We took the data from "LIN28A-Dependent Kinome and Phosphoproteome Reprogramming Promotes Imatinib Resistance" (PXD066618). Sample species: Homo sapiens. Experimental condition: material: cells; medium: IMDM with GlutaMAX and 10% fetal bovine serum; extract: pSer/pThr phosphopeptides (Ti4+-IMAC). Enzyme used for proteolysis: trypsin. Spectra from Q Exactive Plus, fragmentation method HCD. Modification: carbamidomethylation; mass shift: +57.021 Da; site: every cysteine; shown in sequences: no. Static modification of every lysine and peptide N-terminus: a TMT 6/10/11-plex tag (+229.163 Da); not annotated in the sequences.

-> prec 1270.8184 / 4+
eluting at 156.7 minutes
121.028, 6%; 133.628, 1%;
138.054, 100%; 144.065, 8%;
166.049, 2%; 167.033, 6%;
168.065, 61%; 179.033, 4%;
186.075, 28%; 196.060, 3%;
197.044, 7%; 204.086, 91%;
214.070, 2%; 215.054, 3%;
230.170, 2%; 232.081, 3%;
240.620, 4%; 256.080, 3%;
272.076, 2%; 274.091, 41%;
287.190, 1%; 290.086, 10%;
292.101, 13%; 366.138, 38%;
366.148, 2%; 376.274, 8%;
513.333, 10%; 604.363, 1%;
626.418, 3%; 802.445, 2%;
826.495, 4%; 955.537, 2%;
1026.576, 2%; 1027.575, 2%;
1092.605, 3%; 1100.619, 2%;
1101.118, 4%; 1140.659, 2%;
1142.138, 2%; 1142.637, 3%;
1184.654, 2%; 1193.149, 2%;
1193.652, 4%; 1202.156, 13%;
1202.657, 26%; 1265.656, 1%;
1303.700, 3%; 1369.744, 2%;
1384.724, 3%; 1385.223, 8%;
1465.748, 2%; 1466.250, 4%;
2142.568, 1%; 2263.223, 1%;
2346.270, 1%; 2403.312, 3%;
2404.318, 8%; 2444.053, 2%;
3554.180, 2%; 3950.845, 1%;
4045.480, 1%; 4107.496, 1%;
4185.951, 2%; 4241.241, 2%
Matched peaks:
138.054  ox HexNAc fragment
204.086  ox HexNAc
168.065  ox HexNAc-2H2O
366.138  ox HexHexNAc
186.075  ox HexNAc-H2O
1202.657  Y1²⁺ iso1
1202.156  Y1²⁺
513.333  y2
2404.318  Y1 iso1
376.274  y1
1385.223  Y3²⁺ iso1
144.065  ox HexNAc fragment
1101.118  Y0²⁺ iso1
1466.250  Y4²⁺ iso1
826.495  y5
1303.700  Y2²⁺
2403.312  Y1
1384.724  Y3²⁺
626.418  y3
1100.619  Y0²⁺
1369.744  y10
230.170  whole tag
1465.748  Y4²⁺
1027.575  y7 iso1
955.537  y6
1026.576  y7
287.190  b1
604.363  b4
Interpretation: GLGFNLTELAEAEIHK with an N-glycan of about 2880 Da, composition not settled - 90%